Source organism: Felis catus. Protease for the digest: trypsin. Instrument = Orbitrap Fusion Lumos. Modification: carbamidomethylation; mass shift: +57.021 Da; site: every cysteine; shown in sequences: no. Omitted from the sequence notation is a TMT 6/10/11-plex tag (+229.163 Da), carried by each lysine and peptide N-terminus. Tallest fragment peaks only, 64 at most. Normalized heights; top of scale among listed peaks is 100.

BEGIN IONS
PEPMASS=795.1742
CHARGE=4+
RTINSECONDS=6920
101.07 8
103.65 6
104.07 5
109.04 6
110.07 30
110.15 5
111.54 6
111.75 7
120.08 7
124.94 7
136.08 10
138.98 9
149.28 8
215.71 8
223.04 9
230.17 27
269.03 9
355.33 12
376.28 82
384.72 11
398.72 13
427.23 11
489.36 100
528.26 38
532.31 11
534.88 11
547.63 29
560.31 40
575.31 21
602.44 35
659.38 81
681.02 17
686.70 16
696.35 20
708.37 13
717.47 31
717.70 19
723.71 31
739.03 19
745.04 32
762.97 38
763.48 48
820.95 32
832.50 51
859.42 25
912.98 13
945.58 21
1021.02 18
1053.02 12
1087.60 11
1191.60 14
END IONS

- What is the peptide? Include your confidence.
  ACVVHGSDLKDM(ox)TSEQLDDILK
Probability: 99%

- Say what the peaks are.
  101.07 is imm Q; 110.07 is imm H; 230.17 is whole tag; 376.28 is y1; 398.72 is b5(2+); 427.23 is b6(2+); 489.36 is y2; 528.26 is b8(2+); 532.31 is a3; 547.63 is b11(3+); 560.31 is b3; 602.44 is y3; 659.38 is b4; 717.47 is y4; 745.04 is b16(3+); 820.95 is b11(2+); 832.50 is y5; 859.42 is b19(3+); 945.58 is y6; 1053.02 is b15(2+)

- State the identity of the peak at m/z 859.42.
  The peak at m/z 859.42 belongs to b19(3+), i.e. the first 19 residues (ACVVHGSDLKDMTSEQLDD), charge 3+.

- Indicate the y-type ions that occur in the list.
  y1, y2, y3, y4, y5 and y6.

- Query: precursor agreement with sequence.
  Theory gives m/z 795.1739; the error is then +0.3 ppm.

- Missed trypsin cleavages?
  Uncut after K10; total 1.